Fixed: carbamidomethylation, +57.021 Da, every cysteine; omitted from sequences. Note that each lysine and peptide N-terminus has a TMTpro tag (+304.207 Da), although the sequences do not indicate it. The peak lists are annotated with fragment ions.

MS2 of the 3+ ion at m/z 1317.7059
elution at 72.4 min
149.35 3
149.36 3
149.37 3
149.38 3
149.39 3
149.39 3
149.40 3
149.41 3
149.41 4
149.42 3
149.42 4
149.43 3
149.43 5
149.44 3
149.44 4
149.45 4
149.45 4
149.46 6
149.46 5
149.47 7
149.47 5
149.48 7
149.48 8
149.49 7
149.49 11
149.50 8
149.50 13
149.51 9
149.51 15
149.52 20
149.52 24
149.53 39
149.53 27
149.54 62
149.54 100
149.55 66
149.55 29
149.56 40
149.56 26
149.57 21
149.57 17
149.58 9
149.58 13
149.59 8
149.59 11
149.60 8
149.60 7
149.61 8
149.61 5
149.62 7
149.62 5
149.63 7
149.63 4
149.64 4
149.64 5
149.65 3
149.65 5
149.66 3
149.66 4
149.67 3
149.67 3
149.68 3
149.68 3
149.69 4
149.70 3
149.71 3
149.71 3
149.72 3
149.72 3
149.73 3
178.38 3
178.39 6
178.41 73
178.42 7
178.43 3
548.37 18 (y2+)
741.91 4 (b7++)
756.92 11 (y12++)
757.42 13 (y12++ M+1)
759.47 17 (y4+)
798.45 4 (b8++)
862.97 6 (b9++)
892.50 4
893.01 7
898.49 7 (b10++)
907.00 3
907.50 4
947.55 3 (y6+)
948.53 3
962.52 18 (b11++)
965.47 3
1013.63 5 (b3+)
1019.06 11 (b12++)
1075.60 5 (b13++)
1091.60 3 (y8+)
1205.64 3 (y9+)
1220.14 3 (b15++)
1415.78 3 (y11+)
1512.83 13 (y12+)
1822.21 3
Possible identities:
1. FEKPENEIEAQLICEPPINGSSTPNPK (fairly confident)
Mods: only the fixed ones | Formula: C156[13C]21H283N37[15N]6O55S | Calculated monoisotopic mass: 3950.0917 Da | Precursor error: +1.1 ppm | Intensity explained: 14% | Protein: Protein NEDD1 (NEDD1, Q8NHV4) | Residues the ladder does not order: F1-K3, P4-E7, C14-E15, P17-I18, G20-S21, S22-T23, P24-N25, P26-K27

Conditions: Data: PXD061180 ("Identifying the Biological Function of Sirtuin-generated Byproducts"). In terms of species, the sample is from Homo sapiens. Sample conditions: strain: HCT116; material: cell lysate; extract: soluble fraction after 48-58 °C heat gradient; multiplexed treatments: water control, O-acetyl-ADP-ribose, ADP-ribose, nicotinamide, NAD, AMP (1 mM each). Cleavage enzyme: trypsin. Acquisition details: instrument Orbitrap Fusion Lumos, fragmentation HCD.